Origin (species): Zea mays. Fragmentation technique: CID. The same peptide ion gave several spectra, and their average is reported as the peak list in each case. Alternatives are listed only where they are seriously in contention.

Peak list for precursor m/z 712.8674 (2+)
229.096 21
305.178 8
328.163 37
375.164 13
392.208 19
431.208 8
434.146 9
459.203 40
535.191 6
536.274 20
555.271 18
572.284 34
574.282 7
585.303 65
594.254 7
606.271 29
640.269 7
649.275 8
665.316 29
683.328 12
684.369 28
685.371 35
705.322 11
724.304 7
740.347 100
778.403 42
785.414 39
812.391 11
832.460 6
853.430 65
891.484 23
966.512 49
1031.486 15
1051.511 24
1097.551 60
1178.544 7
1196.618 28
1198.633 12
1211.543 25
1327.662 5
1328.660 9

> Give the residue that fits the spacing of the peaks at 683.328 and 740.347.
The difference is 57.019, which corresponds to glycine (G), residue mass 57.021.

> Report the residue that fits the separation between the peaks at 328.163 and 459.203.
Gap: 131.040 | Match: methionine (M) | Residue mass: 131.040

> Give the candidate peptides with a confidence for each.
PMVMLLGQYSTGK, confident

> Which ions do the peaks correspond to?
b2+ 229.10
y3+ 305.18
b3+ 328.16
y4+ 392.21
a4+ 431.21
b4+ 459.20
y5+ 555.27
b5+ 572.28
y6-H2O+ 665.32
y6+ 683.33
b6+ 685.37
y7+ 740.35
y8+ 853.43
y9+ 966.51
y10+ 1097.55
y11+ 1196.62
y12+ 1327.66

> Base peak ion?
mz=740.347; ion=y7+; description=the last 7 residues (GQYSTGK), charge 1+